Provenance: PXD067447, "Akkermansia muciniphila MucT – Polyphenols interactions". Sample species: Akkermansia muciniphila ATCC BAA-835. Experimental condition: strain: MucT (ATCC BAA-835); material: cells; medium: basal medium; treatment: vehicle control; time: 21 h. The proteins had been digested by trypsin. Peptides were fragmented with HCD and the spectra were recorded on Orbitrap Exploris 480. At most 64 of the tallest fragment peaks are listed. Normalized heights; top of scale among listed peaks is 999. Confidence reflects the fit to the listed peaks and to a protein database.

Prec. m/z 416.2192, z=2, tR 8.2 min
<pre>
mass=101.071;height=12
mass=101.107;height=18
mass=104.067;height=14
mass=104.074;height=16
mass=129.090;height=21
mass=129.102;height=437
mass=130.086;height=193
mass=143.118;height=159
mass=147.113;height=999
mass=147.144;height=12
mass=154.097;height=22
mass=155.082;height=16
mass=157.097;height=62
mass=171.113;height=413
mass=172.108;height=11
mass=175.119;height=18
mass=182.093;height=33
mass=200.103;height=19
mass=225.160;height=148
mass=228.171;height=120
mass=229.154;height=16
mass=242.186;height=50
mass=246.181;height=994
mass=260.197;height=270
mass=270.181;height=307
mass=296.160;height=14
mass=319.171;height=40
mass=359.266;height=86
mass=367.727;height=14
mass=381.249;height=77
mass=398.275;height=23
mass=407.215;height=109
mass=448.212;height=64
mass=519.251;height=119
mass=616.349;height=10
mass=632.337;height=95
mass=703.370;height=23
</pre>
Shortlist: {"QALAESGR": "90%"}
Mass error: -0.9 ppm
Matched intensity: 11%
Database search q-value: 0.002
Neutral mass: 830.424 Da
Residues whose order the peaks leave open: S6-G7
Peak identities: {"175.119": "y1", "319.171": "y3", "448.212": "y4", "519.251": "y5", "632.337": "y6", "703.370": "y7", "200.103": "b2", "182.093": "b2-H2O", "296.160": "b3-NH3", "101.071": "a1", "172.108": "a2", "407.215": "precursor-H2O^2+"}